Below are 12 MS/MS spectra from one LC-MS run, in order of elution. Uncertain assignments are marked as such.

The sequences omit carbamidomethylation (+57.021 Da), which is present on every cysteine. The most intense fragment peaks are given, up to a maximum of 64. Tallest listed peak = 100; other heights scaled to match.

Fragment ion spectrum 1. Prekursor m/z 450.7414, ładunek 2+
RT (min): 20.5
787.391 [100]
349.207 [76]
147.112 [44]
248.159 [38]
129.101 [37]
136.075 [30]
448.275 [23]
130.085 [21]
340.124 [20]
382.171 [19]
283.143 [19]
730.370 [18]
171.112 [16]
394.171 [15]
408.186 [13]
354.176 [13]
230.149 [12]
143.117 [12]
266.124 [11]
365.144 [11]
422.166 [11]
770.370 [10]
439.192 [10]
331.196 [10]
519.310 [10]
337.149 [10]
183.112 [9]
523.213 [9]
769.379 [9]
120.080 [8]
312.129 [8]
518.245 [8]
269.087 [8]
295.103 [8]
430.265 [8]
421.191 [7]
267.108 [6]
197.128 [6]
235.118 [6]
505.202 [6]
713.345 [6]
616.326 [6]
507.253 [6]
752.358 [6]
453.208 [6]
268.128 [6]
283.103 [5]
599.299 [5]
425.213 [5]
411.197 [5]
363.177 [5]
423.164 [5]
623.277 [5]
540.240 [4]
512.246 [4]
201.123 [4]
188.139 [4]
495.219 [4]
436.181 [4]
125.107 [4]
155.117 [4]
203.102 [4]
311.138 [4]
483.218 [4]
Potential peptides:
1. LGNN(-17.03)AVTTK (confidence 0.70)
2. LGN(-17.03)NAVTTK (confidence 0.05)
Positional isomers that this scan does not fully resolve.
Peak assignments (first sequence): 147.112 (y1); 248.159 (y2); 349.207 (y3); 448.275 (y4); 519.310 (y5); 616.326 (y6); 730.370 (y7); 787.391 (y8); 171.112 (b2); 382.171 (b4); 453.208 (b5); 129.101 (y1-H2O); 130.085 (y1-NH3); 230.149 (y2-H2O); 331.196 (y3-H2O); 430.265 (y4-H2O); 599.299 (y6-NH3); 713.345 (y7-NH3); 769.379 (y8-H2O); 770.370 (y8-NH3); 268.128 (b3-NH3); 365.144 (b4-NH3); 436.181 (b5-NH3); 143.117 (a2); 354.176 (a4); 425.213 (a5); 183.112 (internal-VT-H2O); 201.123 (internal-VT); 203.102 (internal-TT); 269.087 (internal-GNN(-17.03)); 283.103 (internal-NN(-17.03)A); 340.124 (internal-GNN(-17.03)A)

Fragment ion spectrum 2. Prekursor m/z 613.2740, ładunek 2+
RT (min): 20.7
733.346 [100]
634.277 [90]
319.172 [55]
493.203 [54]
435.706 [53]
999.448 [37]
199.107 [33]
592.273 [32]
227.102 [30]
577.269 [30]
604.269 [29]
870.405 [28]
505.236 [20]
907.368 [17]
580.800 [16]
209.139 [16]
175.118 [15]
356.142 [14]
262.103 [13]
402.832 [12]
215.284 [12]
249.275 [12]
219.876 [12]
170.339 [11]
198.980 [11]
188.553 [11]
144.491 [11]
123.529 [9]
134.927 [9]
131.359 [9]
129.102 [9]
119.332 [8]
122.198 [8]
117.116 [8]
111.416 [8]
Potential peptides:
1. (+26.02)-EAEHVEADSGR (confidence 0.90)
Matched intensity: 70% | Bonds covered: 7 of 10 | Order taken from the database: E1-A2, A7-D8, S9-G10
Peak assignments: 175.118 (y1); 319.172 (y3); 505.236 (y5); 634.277 (y6); 733.346 (y7); 870.405 (y8); 435.706 (y8++); 999.448 (y9); 227.102 (b2); 356.142 (b3); 493.203 (b4); 592.273 (b5); 199.107 (a2); 604.269 (parent-H2O++)

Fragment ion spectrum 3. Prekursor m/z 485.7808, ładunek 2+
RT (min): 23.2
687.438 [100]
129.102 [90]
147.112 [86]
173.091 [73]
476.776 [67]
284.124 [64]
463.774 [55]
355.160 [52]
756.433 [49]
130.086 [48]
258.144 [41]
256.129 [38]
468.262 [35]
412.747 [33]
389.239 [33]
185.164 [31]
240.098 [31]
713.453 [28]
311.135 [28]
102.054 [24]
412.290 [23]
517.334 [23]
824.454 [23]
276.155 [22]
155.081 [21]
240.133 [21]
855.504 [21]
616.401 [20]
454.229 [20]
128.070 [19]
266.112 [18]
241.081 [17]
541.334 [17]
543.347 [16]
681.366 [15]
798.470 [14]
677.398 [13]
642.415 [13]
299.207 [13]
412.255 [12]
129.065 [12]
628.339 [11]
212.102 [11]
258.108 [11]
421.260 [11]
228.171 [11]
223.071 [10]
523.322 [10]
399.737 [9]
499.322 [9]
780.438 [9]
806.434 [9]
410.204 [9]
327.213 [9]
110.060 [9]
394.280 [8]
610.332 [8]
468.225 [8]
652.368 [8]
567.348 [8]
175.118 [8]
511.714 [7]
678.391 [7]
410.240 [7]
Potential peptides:
1. (+26.02)-EQAVKIEK (confidence 0.85)
Matched intensity: 56% | Bonds covered: 6 of 7 | Order taken from the database: E1-Q2
Peak assignments: 147.112 (y1); 276.155 (y2); 389.239 (y3); 517.334 (y4); 616.401 (y5); 687.438 (y6); 284.124 (b2); 355.160 (b3); 454.229 (b4); 824.454 (b7); 129.102 (y1-H2O); 130.086 (y1-NH3); 258.144 (y2-H2O); 499.322 (y4-H2O); 798.470 (y7-NH3); 399.737 (y7-NH3++); 266.112 (b2-H2O); 677.398 (b6-H2O); 806.434 (b7-H2O); 128.070 (a1); 256.129 (a2); 476.776 (parent-H2O++); 228.171 (internal-VK); 299.207 (internal-AVK); 412.290 (internal-AVKI); 102.054 (imm(E))

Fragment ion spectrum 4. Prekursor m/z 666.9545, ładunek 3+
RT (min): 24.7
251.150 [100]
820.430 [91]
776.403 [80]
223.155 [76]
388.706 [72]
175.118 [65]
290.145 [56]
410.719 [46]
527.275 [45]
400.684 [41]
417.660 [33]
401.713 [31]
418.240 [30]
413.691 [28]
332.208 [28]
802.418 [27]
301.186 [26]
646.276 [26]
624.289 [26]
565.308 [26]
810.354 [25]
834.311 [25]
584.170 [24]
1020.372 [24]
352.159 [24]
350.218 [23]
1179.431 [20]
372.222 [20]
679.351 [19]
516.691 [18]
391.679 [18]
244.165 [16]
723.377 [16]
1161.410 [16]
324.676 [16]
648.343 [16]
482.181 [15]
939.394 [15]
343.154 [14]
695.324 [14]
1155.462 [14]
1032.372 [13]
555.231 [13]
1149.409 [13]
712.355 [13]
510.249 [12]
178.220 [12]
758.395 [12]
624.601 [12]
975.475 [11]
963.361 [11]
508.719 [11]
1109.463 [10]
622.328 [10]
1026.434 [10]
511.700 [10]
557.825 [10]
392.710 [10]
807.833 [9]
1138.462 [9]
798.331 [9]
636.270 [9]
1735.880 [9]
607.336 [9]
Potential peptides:
1. HLVCNADESEPGTFKDR plus an aluminium ion in place of three protons (+23.958 Da), site not determined (confidence 0.90)
Peak assignments: 175.118 (y1); 290.145 (y2); 418.240 (y3); 565.308 (y4); 723.377 (y6); 820.430 (y7); 410.719 (y7++); 251.150 (b2); 350.218 (b3); 510.249 (b4); 624.289 (b5); 695.324 (b6); 834.311 (b7); 417.660 (b7++); 963.361 (b8); 482.181 (b8++); 1179.431 (b10); 648.343 (y5-H2O); 324.676 (y5-H2O++); 802.418 (y7-H2O); 401.713 (y7-H2O++); 332.208 (b3-H2O); 1032.372 (b9-H2O); 516.691 (b9-H2O++); 1161.410 (b10-H2O); 223.155 (a2)

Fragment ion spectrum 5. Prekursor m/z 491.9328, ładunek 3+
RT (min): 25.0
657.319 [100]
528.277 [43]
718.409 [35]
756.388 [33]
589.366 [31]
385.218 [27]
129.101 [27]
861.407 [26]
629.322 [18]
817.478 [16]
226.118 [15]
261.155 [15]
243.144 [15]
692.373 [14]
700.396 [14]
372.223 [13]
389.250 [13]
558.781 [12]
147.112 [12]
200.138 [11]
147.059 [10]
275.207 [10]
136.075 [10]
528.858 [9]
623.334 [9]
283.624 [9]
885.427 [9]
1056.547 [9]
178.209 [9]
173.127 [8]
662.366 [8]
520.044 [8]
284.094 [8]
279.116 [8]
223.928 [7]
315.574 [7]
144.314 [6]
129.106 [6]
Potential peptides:
1. RIDE(+14.02)EVESINKK (confidence 0.85)
2. RIDEE(+14.02)VESINKK (confidence 0.05)
Positional isomers that this scan does not fully resolve.
Matched intensity: 65% | Bonds covered: 8 of 11 | Order taken from the database: R1-D3, S8-I9
Peak assignments (first sequence): 147.112 (y1); 275.207 (y2); 389.250 (y3); 589.366 (y5); 718.409 (y6); 817.478 (y7); 385.218 (b3); 528.277 (b4); 657.319 (b5); 756.388 (b6); 885.427 (b7); 129.101 (y1-H2O); 372.223 (y3-NH3); 700.396 (y6-H2O); 629.322 (a5); 243.144 (internal-NK)

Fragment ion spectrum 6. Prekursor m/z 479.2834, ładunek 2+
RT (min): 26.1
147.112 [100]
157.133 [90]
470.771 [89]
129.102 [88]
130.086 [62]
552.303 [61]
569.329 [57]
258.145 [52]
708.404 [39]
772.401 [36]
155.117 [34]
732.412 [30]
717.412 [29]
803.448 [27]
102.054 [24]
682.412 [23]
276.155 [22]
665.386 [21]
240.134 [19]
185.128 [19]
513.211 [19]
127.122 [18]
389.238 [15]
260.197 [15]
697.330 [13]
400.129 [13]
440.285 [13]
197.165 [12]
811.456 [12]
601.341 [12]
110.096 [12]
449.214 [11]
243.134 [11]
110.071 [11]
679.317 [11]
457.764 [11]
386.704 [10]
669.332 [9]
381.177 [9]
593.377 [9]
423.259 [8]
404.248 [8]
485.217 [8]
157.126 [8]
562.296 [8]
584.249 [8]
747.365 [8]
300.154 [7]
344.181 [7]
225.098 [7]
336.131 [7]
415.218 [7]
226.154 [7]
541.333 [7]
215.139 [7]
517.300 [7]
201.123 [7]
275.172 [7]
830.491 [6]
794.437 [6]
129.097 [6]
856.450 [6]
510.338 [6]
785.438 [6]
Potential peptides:
1. (+26.02)-KATLEIEK (confidence 0.90)
Matched intensity: 61% | Bonds covered: 6 of 7 | Order taken from the database: T3-L4
Peak assignments: 147.112 (y1); 276.155 (y2); 389.238 (y3); 732.412 (y6); 803.448 (y7); 155.117 (b1); 226.154 (b2); 440.285 (b4); 569.329 (b5); 682.412 (b6); 811.456 (b7); 129.102 (y1-H2O); 130.086 (y1-NH3); 258.145 (y2-H2O); 785.438 (y7-H2O); 423.259 (b4-NH3); 552.303 (b5-NH3); 665.386 (b6-NH3); 127.122 (a1); 541.333 (a5); 470.771 (parent-NH3++); 215.139 (internal-TL); 243.134 (internal-LE); 344.181 (internal-TLE); 415.218 (internal-ATLE); 102.054 (imm(E))

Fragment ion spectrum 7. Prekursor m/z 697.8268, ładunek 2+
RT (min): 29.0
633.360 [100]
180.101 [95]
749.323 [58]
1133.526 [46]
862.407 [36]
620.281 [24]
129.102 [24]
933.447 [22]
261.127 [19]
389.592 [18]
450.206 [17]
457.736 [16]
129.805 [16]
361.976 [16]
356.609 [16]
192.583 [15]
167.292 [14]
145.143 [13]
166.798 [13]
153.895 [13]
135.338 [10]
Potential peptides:
1. LM(+15.99)EAAIEGCQQK isolated at M+1 (confidence 0.90)
Matched intensity: 38% | Bonds covered: 5 of 11 | Order taken from the database: L1-M2, E3-A4, G8-K12
Peak assignments: 620.281 (y5); 749.323 (y6); 862.407 (y7); 933.447 (y8); 1133.526 (y10); 261.127 (b2); 129.102 (y1-H2O)

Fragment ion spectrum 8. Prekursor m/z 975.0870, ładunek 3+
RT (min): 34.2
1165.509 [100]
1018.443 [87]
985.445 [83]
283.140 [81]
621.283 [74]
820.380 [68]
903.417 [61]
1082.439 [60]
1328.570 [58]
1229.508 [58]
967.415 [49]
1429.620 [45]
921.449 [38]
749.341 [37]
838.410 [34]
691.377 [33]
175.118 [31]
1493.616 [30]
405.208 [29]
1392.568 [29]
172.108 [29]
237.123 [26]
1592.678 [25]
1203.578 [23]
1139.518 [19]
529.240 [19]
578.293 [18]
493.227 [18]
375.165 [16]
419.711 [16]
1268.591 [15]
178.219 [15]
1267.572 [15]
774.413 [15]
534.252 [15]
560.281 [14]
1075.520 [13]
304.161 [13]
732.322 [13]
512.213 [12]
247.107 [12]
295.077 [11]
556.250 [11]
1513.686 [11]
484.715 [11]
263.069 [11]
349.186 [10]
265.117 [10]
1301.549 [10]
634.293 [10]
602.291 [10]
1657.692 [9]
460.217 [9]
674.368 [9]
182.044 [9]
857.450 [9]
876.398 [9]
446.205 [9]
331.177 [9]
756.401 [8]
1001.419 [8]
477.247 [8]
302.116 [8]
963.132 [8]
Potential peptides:
1. KGYQTIMM(+31.99)PGQYTYFDM(+15.99)AQSETER (confidence 0.55)
2. KGYQTIM(+31.99)MPGQYTYFDM(+15.99)AQSETER (confidence 0.35)
Positional isomers that this scan does not fully resolve.
Peak assignments (first sequence): 175.118 (y1); 304.161 (y2); 405.208 (y3); 534.252 (y4); 621.283 (y5); 749.341 (y6); 820.380 (y7); 967.415 (y8); 1082.439 (y9); 1229.508 (y10); 1392.568 (y11); 1493.616 (y12); 349.186 (b3); 477.247 (b4); 578.293 (b5); 691.377 (b6); 985.445 (b8); 493.227 (b8++); 1139.518 (b10); 1267.572 (b11); 634.293 (b11++); 903.417 (y8-CH4SO); 1018.443 (y9-CH4SO); 1165.509 (y10-CH4SO); 1328.570 (y11-CH4SO); 1429.620 (y12-CH4SO); 1592.678 (y13-CH4SO); 331.177 (b3-H2O); 460.217 (b4-NH3); 560.281 (b5-H2O); 484.715 (b8-NH3++); 1513.686 (b13-H2O); 1301.549 (b22-H2O++); 237.123 (internal-YT-CO); 247.107 (internal-YT-H2O); 263.069 (internal-DM(+15.99)); 265.117 (internal-YT); 283.140 (internal-PGQ); 295.077 (internal-MM(+31.99)); 446.205 (internal-PGQY)

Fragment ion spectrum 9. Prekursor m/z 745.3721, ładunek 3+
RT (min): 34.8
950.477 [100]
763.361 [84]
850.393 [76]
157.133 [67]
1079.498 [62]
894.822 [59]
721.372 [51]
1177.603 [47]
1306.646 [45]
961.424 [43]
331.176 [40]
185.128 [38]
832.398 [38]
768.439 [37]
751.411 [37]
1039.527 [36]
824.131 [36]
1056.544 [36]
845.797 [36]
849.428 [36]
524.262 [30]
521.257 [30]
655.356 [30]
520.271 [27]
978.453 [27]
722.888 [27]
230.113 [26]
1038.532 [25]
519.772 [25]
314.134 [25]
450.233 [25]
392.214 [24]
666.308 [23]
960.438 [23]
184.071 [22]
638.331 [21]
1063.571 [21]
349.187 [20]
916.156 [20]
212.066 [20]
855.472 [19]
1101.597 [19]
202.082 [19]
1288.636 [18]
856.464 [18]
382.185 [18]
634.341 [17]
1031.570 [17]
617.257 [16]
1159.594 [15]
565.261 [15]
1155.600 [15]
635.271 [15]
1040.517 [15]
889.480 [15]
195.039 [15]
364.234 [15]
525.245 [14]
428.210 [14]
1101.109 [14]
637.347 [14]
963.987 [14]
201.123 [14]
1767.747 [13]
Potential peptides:
1. QYIHLLSSNVTQSPTDTW(+15.99)K (confidence 0.75)
Peak assignments: 349.187 (y2); 450.233 (y3); 565.261 (y4); 666.308 (y5); 763.361 (y6); 382.185 (y6++); 850.393 (y7); 978.453 (y8); 1079.498 (y9); 655.356 (b5); 768.439 (b6); 855.472 (b7); 1056.544 (b9); 331.176 (y2-H2O); 960.438 (y8-H2O); 961.424 (y8-NH3); 524.262 (b4-H2O); 525.245 (b4-NH3); 637.347 (b5-H2O); 638.331 (b5-NH3); 751.411 (b6-NH3); 1038.532 (b9-H2O); 1039.527 (b9-NH3); 519.772 (b9-H2O++); 184.071 (internal-SN-H2O); 201.123 (internal-LS); 202.082 (internal-SN); 230.113 (internal-TQ); 314.134 (internal-PTD); 364.234 (internal-IHL); 617.257 (internal-PTDTW(+15.99)); 520.271 (b9-H2O++ isotope)

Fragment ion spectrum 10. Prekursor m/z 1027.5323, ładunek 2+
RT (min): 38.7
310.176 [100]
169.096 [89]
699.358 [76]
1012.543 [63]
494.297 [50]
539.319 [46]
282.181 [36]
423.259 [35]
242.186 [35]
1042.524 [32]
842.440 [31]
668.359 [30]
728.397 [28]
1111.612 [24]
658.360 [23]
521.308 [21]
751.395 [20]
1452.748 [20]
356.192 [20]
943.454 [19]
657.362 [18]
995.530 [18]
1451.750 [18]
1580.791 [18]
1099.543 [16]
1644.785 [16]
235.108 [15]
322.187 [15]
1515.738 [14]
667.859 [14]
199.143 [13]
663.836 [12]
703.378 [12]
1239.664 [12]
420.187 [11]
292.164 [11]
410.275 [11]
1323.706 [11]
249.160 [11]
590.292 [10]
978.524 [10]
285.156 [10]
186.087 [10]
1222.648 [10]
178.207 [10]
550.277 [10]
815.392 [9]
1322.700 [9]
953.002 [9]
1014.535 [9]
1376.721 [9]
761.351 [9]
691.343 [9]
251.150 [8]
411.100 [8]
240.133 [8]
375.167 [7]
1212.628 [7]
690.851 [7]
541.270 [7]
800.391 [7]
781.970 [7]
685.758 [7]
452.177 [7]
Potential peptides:
1. (+26.02)-AALKEEM(+15.99)QVGINAYALYK (confidence 0.85)
Matched intensity: 84% | Bonds covered: 15 of 17 | Order taken from the database: A1-A2, Y17-K18
Peak assignments: 310.176 (y2); 423.259 (y3); 494.297 (y4); 657.362 (y5); 728.397 (y6); 842.440 (y7); 1012.543 (y9); 1111.612 (y10); 1239.664 (y11); 1515.738 (y13); 1644.785 (y14); 169.096 (b2); 282.181 (b3); 410.275 (b4); 539.319 (b5); 668.359 (b6); 815.392 (b7); 943.454 (b8); 1042.524 (b9); 1099.543 (b10); 550.277 (b10++); 1212.628 (b11); 663.836 (b12++); 699.358 (b13++); 292.164 (y2-H2O); 1222.648 (y11-NH3); 1322.700 (y12-CH4SO); 1451.750 (y13-CH4SO); 1580.791 (y14-CH4SO); 521.308 (b5-H2O); 751.395 (b7-CH4SO); 978.524 (b9-CH4SO); 541.270 (b10-H2O++); 690.851 (b13-NH3++); 995.530 (parent-CH4SO++); 186.087 (internal-NA); 235.108 (internal-AY); 242.186 (internal-LK); 285.156 (internal-QVG); 356.192 (internal-GINA); 375.167 (internal-M(+15.99)QV); 420.187 (internal-NAYA); 1323.706 (y12-CH4SO isotope); 1452.748 (y13-CH4SO isotope)

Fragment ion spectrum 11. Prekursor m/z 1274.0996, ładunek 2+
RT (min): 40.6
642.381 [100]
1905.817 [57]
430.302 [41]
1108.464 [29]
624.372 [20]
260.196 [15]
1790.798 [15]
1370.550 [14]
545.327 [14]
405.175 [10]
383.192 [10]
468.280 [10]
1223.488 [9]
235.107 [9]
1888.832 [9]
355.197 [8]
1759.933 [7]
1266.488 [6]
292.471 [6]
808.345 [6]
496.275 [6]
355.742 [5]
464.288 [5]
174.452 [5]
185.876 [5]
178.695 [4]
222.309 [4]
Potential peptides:
1. YASTIFDAGTYRGTGNDDPN(+0.98)GLLK (confidence 0.90)
Matched intensity: 65% | Bonds covered: 6 of 23 | Order taken from the database: Y1-A2, S3-D17, G21-L22, L23-K24
Peak assignments: 260.196 (y2); 430.302 (y4); 545.327 (y5); 642.381 (y6); 235.107 (b2); 1790.798 (b17); 1905.817 (b18); 405.175 (b4-H2O); 383.192 (internal-PN(+0.98)GL); 496.275 (internal-PN(+0.98)GLL)

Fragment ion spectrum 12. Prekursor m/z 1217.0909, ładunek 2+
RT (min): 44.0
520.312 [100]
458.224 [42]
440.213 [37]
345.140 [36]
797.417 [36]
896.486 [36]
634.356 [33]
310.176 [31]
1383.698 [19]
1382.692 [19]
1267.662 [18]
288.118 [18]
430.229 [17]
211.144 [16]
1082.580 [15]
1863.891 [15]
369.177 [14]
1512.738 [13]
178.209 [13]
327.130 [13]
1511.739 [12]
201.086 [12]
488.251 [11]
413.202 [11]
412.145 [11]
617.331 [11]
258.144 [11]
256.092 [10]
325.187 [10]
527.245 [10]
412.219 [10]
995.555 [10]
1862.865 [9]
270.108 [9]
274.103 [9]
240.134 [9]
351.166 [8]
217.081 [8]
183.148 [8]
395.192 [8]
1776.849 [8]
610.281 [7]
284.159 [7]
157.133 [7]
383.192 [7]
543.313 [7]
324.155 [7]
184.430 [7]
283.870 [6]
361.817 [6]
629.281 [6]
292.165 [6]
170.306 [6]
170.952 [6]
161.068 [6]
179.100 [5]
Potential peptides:
1. LGSEAISTYEN(+0.98)GQSVVYNPLYK (confidence 0.99)
Matched intensity: 77% | Bonds covered: 13 of 21 | Order taken from the database: L1-S3, E4-A5, S7-Y9, G12-Q13, P19-L20, Y21-K22
Peak assignments: 310.176 (y2); 520.312 (y4); 634.356 (y5); 797.417 (y6); 896.486 (y7); 995.555 (y8); 1082.580 (y9); 1267.662 (y11); 1382.692 (y12); 1511.739 (y13); 1862.865 (y16); 258.144 (b3); 458.224 (b5); 292.165 (y2-H2O); 617.331 (y5-NH3); 240.134 (b3-H2O); 369.177 (b4-H2O); 440.213 (b5-H2O); 430.229 (a5); 183.148 (internal-PL-CO); 201.086 (internal-EA); 211.144 (internal-PL); 217.081 (internal-SE); 256.092 (internal-GSE-H2O); 270.108 (internal-SEA-H2O); 274.103 (internal-GSE); 288.118 (internal-SEA); 325.187 (internal-NPL); 345.140 (internal-GSEA); 488.251 (internal-YNPL); 1383.698 (y12 isotope); 1512.738 (y13 isotope)

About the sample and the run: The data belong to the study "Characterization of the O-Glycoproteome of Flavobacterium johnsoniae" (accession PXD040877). Species: Flavobacterium johnsoniae UW101. Conditions of this sample: strain: UW101; extract: SDS-PAGE gel bands, trypsin digest. Digestion of the proteins employed trypsin. Acquired on Orbitrap Fusion Lumos.